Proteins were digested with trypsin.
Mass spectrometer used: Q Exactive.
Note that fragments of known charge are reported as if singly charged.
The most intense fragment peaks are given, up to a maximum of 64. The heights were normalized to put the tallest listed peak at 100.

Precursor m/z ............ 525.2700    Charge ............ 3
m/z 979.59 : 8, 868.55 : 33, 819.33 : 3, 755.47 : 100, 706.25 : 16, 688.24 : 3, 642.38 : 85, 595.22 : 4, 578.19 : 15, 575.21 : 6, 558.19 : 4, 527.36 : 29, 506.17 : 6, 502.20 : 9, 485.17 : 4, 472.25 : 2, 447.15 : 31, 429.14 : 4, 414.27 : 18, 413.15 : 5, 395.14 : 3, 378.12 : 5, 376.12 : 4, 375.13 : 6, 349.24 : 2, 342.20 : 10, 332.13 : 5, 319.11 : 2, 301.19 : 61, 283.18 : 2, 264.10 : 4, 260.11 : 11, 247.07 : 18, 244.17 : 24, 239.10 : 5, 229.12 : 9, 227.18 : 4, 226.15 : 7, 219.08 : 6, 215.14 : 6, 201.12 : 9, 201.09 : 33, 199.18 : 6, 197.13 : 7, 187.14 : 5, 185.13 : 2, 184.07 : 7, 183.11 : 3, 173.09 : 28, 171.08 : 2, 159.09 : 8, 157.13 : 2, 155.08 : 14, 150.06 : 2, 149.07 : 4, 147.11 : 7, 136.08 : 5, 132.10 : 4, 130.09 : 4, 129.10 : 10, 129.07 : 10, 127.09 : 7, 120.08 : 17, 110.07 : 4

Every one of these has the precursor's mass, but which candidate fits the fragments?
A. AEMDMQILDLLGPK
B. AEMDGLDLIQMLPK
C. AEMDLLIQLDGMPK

Answer A: AEMDMQILDLLGPK. Looking at matched b and y ions, we get 14 for A, 5 for B and 5 for C.

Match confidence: secure, 99%
Marked peaks: y7 755.47, y6 642.38, y3 301.19, b2 201.09, y8 868.55, b4 447.15, y5 527.36, a2 173.09, y2 244.17, y4 414.27, internal MD 247.07, b6 706.25, b5 578.19, internal GP 155.08, internal MQ 260.11, internal ILD 342.20, y1-H2O 129.10, internal LD 229.12, internal LD-CO 201.12, y9-NH3 979.59, y1 147.11, internal GP-CO 127.09, y2-H2O 226.15, internal MD-CO 219.08, internal IL-CO 199.18, internal DMQ 375.13, internal MDMQ 506.17, b3 332.13, internal MDM 378.12, internal EMD 376.12, y1-NH3 130.09, internal IL 227.18, b4-H2O 429.14, b6-H2O 688.24, b7 819.33, y3-H2O 283.18